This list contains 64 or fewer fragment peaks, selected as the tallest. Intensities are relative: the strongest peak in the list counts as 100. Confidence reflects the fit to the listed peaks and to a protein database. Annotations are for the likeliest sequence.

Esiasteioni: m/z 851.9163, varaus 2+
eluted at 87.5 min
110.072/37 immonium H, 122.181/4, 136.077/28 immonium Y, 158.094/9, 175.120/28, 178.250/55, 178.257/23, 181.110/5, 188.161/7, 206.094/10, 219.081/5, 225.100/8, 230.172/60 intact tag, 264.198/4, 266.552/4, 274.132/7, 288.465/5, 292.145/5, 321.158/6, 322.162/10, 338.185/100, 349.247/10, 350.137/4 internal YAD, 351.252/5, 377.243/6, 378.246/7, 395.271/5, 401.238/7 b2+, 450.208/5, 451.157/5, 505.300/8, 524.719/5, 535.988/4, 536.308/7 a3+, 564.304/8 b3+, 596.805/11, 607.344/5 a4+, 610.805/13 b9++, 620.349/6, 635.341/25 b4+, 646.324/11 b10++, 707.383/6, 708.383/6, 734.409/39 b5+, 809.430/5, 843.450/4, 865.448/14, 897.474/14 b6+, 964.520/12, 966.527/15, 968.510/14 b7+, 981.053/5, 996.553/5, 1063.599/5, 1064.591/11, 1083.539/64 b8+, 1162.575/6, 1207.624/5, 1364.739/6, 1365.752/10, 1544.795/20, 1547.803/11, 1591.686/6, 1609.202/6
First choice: (+229.16)-GNYAVYADHAM(+15.99)VF
How sure: 0.99
PTMs: a TMT 6/10/11-plex tag on the N-terminus and oxidation on M11
Theoretical neutral mass: 1701.8024 Da
Precursor mass error: +9.2 ppm
Share of listed intensity explained: 39%
Bonds covered: 9 of 12
From protein: DUF4309 domain-containing protein (Dhaf_2143, B8FS39)
Residues: 124-136
Taxon: Desulfitobacterium hafniense
Neutral mass: 1701.818 Da
Specificity: one end was not made by the enzyme
Order not fixed by the main ion series: G1-N2, M11-F13

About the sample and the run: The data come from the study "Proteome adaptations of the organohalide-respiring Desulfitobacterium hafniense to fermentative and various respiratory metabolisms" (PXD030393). Material from Desulfitobacterium hafniense DCB-2 was analysed. Conditions of this sample: strain: DCB-2; material: cells; extract: OFF-Gel peptide fraction; fraction: 04. The peptides come from proteins digested with trypsin. The mass spectrometer used was Orbitrap Fusion Lumos, with HCD as the fragmentation method.